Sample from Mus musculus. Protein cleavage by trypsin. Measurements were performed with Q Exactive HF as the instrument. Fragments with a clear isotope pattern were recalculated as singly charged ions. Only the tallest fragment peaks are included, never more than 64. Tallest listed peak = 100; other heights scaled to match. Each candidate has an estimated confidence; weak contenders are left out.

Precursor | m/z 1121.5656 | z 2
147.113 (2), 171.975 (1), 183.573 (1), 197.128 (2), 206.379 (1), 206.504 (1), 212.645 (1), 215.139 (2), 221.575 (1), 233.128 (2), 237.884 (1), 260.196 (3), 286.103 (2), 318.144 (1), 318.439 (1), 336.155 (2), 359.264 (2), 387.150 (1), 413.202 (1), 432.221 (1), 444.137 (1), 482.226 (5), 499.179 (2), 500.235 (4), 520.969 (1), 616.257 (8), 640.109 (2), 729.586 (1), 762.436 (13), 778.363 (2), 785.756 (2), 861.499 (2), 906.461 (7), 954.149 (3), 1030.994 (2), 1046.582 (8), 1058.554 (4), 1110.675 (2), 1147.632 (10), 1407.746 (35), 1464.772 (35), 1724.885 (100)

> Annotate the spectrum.
- 147.113: y1 +K
- 260.196: y2 +L
- 359.264: y3 +V
- 762.436: y7
- 861.499: y8 +V
- 1046.582: y10 +GQ
- 1147.632: y11 +T
- 1407.746: y13 +PY
- 1464.772: y14 +G
- 1724.885: y16 +PY
- 906.461: y17^2+ +S
- 215.139: b2 +LT
- 778.363: b7
- 197.128: b2-18
- 413.202: b4-18
- 500.235: b5-18
- 318.144: PYG internal

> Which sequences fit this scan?
* LTESSPYGPYTGQVSSTQVLK: 0.99

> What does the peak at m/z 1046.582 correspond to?
The m/z 1046.582 peak is y10, meaning the last 10 residues (GQVSSTQVLK), charge 1+.

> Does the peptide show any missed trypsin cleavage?
It has none.

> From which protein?
Nuclear exosome regulator NRDE2 (Nrde2, Q80XC6), residues 861 to 881.